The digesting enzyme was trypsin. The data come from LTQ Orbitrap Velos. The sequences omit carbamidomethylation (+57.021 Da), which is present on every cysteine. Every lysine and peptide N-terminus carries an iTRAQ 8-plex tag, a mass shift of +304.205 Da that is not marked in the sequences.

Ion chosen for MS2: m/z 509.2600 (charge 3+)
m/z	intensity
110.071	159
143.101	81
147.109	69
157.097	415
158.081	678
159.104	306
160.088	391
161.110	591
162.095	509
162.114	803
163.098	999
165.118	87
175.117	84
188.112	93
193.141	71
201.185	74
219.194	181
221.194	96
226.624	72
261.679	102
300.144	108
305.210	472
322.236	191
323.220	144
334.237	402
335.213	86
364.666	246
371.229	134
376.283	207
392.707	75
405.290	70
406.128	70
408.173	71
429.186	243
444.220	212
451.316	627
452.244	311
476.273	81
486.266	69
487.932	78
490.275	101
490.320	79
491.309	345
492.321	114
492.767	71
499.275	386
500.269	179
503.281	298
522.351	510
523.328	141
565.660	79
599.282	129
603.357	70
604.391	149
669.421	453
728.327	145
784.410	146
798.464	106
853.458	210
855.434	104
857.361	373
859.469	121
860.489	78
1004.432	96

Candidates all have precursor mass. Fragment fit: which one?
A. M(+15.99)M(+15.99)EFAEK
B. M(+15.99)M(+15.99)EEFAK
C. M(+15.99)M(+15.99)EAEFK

Answer: B, M(+15.99)M(+15.99)EEFAK. Ion types: b and y; matched: 5 for A, 11 for B and 5 for C.

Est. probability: 90%
Ions assigned: 261.679 -> y2++ | 305.210 -> whole tag | 335.213 -> y3++ | 406.128 -> int(M(+15.99)EE) | 451.316 -> y1+ | 452.244 -> b1+ | 487.932 -> p-CH4SO+++ | 522.351 -> y2+ | 599.282 -> b2+ | 669.421 -> y3+ | 728.327 -> b3+ | 798.464 -> y4+ | 857.361 -> b4+ | 1004.432 -> b5+